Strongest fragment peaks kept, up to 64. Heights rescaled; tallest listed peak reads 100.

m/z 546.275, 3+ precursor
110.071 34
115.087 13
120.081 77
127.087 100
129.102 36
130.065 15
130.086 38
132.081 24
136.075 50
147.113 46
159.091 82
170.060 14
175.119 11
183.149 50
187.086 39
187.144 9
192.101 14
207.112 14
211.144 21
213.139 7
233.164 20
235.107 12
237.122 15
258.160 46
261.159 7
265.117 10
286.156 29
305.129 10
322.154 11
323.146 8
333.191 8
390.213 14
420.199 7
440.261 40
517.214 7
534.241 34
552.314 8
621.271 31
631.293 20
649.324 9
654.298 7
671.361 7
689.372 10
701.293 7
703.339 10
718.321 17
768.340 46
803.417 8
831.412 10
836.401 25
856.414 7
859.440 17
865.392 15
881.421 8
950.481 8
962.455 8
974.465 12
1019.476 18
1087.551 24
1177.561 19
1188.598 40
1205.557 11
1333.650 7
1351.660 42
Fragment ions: 147.11 y1, 333.19 y2, 390.21 y3, 703.34 y6, 859.44 y7, 974.47 y8, 1087.55 y9, 1188.60 y10, 1351.66 y11, 286.16 b2, 129.10 y1-H2O, 130.09 y1-NH3, 1333.65 y11-H2O, 258.16 a2, 136.08 Imm-Y, 159.09 Imm-W
Top candidate: VWYTLDRPSEGWK
Chance of being right: 98%
Competing matches: none found
Modified residues: none; Elemental formula: C77H109N19O21; Backbone bonds with an ion: 9 of 12; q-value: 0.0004; Precursor neutral mass: 1635.803 Da

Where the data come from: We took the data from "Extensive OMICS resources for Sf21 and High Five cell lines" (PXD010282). The study covers Spodoptera frugiperda and Trichoplusia ni. Conditions of this sample: strain: Sf21; material: cells; extract: tryptic peptides, high pH reversed-phase prefractionated; method: MaxQuant Andromeda peak list, HCD FTMS. The proteins had been digested by trypsin. The software merged each recognised isotope cluster into one peak at charge 1.